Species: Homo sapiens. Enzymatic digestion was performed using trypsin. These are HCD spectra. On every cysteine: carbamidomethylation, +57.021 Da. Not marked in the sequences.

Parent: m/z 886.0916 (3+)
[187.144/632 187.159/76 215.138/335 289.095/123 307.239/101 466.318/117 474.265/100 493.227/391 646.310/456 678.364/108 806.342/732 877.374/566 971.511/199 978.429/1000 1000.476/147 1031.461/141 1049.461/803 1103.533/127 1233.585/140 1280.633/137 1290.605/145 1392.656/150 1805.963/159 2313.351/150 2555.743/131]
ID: TIYDIAWCQLTGALATACGDDAIR via the M+1 peak [probable]
Modifications: only the fixed ones
Elemental formula: C114H179N31O38S2
Cleavages seen: 10 of 23
Measured neutral mass: 2655.253 Da (M+1 peak)
Fragment assignments:
[187.144/632(a(2)) 187.159/76(unknown) 215.138/335(b(2)) 289.095/123(int(CQ)) 307.239/101(unknown) 466.318/117(unknown) 474.265/100(y(4)) 493.227/391(b(4)) 646.310/456(y(6)) 678.364/108(unknown) 806.342/732(y(7)) 877.374/566(y(8)) 971.511/199(unknown) 978.429/1000(y(9)) 1000.476/147(unknown) 1031.461/141(y(10)-H2O) 1049.461/803(y(10)) 1103.533/127(unknown) 1233.585/140(y(12)) 1280.633/137(unknown) 1290.605/145(y(13)) 1392.656/150(unknown) 1805.963/159(unknown) 2313.351/150(unknown) 2555.743/131(unknown)]